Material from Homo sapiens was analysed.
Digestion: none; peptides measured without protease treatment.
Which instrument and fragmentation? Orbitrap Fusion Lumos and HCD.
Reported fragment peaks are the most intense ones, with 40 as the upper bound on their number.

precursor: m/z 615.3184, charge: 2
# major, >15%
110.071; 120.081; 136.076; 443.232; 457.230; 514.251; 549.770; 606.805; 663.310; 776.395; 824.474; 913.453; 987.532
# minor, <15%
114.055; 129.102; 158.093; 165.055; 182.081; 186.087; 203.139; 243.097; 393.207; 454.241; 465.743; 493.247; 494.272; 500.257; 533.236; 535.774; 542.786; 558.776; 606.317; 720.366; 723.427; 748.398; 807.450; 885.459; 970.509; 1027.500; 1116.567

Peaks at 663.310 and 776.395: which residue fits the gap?
The match is leucine or isoleucine (L/I): gap 113.085, residue mass 113.084.

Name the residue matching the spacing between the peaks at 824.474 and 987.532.
That is a gap of 163.058, so it matches tyrosine (Y) (residue mass 163.063).

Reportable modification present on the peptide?
Yes - acetylation on the N-terminus.

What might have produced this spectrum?
(+42.01)-AEYTRLHNAL - 99%

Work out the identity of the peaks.
110.07 → imm H
114.06 → b1+
136.08 → imm Y
158.09 → int(NA-CO)
186.09 → int(NA)
203.14 → y2+
243.10 → b2+
454.24 → y4+
457.23 → b7++
494.27 → y8++
514.25 → b8++
549.77 → b9++
606.32 → precursor-H2O++
606.81 → precursor-NH3++
663.31 → b5+
723.43 → y6+
748.40 → a6+
776.40 → b6+
807.45 → y7-NH3+
824.47 → y7+
885.46 → a7+
913.45 → b7+
970.51 → y8-NH3+
987.53 → y8+
1027.50 → b8+

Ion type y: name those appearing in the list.
y2, y4, y6, y7 and y8.

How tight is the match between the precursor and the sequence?
The calculated m/z equals 615.3173; accordingly, the error equals +1.8 ppm.